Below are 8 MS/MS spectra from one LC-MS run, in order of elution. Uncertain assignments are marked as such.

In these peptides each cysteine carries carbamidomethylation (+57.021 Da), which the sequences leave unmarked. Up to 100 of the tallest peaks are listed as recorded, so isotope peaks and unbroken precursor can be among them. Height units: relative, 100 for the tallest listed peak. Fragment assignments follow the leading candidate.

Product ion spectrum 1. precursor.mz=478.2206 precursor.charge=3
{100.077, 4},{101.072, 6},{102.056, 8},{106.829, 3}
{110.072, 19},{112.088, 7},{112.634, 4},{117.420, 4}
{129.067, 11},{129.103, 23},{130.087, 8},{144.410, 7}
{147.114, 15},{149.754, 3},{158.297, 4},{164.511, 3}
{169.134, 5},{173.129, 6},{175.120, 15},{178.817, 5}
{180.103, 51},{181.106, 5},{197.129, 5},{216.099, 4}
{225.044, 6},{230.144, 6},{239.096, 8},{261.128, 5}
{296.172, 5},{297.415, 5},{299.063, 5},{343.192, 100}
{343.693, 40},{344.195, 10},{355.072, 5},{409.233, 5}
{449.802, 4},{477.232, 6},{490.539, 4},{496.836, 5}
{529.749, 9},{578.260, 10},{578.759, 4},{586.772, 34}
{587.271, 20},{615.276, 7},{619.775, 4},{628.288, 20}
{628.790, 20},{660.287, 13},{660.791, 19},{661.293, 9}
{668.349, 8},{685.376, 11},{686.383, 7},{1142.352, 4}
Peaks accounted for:
ion	m/z
y1 +R	175.120
y3++ +RQ	230.144
y5 +PE	685.376
y5++	343.192
y8++ +EED	529.749
y9++ +N	586.772
y10++ +M[Oxidation]	660.287
b2 +IM[Oxidation]	261.128
y5-NH3	668.349
y9-NH3++	578.260
y10-CH4SO++	628.288
b2-CH4SO	197.129
imm(Q)	101.072
imm(E)	102.056
imm(R-NH3)	112.088
y5++ iso1	343.693
y5++ iso2	344.195
y9-NH3++ iso1	578.759
y9++ iso1	587.271
y10-CH4SO++ iso1	628.790
y10++ iso1	660.791
y10++ iso2	661.293
y5 iso1	686.383
Candidate peptides:
1) IM[Oxidation]NEEDPERQR - 0.99
Mods: oxidation on M2 | Elemental formula: C56H93N19O23S | Theoretical neutral mass: 1431.6412 Da | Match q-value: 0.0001 | Measured neutral mass: 1431.640 Da | Stretches of unproven order: E4-D6, P7-E8, R9-Q10

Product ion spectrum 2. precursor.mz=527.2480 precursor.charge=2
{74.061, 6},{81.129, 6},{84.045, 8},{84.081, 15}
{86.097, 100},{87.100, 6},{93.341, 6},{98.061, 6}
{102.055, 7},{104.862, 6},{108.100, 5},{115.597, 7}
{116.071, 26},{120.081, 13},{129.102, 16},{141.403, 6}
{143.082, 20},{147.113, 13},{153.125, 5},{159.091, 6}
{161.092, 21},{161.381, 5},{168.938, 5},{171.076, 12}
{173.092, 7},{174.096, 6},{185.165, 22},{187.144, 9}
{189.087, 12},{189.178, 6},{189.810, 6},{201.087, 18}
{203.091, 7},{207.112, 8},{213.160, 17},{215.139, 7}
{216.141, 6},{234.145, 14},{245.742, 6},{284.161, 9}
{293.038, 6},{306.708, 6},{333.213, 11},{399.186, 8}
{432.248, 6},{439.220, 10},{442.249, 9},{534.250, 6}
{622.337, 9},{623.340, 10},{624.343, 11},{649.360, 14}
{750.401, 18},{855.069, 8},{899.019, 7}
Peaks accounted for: nothing assigned
Candidate peptides: no reliable match
Measured neutral mass: 1052.481 Da

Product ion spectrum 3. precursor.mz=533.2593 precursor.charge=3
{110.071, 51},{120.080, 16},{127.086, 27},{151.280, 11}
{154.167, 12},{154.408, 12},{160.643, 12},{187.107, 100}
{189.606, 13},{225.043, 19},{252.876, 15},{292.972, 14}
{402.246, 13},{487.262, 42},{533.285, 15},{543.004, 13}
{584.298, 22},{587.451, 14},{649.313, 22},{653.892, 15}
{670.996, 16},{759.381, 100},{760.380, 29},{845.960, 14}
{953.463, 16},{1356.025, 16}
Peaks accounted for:
ion	m/z
y4	402.246
y7 +PEM	759.381
y9 +GH	953.463
y11++ +LT	584.298
a2	187.107
imm(H)	110.071
y7 iso1	760.380
Candidate peptides:
1) DVSELTGHPEMLGGR - 0.90
Mods: none | Elemental formula: C66H108N20O24S | Theoretical neutral mass: 1596.7566 Da | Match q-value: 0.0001 | Measured neutral mass: 1596.756 Da | Stretches of unproven order: D1-E4, L5-T6, G7-H8, P9-M11, L12-R15

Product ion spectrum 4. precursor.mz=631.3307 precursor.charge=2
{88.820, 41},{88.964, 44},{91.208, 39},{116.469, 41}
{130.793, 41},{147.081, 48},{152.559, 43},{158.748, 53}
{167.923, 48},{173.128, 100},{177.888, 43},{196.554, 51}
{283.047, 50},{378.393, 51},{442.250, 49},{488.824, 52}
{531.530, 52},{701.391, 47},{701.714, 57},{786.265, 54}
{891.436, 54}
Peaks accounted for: nothing assigned
Candidate peptides: no reliable match
Measured neutral mass: 1260.647 Da

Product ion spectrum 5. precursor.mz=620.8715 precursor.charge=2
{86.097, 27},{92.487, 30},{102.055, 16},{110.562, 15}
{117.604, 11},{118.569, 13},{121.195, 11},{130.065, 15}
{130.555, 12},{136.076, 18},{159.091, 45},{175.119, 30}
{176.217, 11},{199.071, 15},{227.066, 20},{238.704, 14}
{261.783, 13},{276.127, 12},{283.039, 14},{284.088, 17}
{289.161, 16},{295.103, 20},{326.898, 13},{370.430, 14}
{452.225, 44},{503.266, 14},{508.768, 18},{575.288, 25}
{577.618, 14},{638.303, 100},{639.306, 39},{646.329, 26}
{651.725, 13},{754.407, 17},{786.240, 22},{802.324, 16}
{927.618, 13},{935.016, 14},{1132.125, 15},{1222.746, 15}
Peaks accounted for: nothing assigned
Candidate peptides: no peptide assigned
Measured neutral mass: 1239.728 Da

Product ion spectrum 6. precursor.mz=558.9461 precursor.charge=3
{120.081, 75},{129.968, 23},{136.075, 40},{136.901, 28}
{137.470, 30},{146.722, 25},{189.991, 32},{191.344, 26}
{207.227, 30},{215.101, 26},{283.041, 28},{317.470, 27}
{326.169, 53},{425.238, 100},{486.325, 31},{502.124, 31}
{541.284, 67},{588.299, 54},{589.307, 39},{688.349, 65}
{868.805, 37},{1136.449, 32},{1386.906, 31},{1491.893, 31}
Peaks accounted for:
ion	m/z
y10++	688.349
b4	541.284
Candidate peptides:
1) [Acetyl]-WAQLRWTWCPTK - 0.30
2) none of these - 0.70
Measured neutral mass: 1673.816 Da

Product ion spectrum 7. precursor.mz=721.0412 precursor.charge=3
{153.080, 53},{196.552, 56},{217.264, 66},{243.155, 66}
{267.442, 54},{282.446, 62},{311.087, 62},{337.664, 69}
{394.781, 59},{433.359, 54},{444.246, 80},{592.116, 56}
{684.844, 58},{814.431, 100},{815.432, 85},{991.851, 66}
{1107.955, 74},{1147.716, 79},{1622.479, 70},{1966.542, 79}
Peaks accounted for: nothing assigned
Candidate peptides: not identified
Measured neutral mass: 2160.102 Da

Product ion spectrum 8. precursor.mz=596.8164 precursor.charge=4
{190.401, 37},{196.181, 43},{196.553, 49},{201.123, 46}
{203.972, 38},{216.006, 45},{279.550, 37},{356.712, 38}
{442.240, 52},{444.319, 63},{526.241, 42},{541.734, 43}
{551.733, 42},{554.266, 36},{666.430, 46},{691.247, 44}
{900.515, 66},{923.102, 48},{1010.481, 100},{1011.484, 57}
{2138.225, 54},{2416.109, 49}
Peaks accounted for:
ion	m/z
y4	444.319
y8	900.515
b8	1010.481
b9++ +P	554.266
y8-NH3++	442.240
int(PQWN)	526.241
b8 iso1	1011.484
Candidate peptides:
1) VFTHPQWNPYTINNDIALIK - 0.60
2) none of these - 0.40
Measured neutral mass: 2383.236 Da

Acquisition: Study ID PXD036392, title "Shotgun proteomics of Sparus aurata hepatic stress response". The material is from Sparus aurata. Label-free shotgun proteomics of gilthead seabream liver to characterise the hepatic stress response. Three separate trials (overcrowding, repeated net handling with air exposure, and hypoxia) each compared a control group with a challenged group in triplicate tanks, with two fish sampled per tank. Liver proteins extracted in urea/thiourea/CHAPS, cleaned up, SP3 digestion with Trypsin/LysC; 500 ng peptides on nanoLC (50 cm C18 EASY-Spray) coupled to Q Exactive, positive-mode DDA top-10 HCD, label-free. Conditions of this sample: material: liver; trial: overcrowding; time: 54 days. Digestion was done with trypsin. Run on Q Exactive.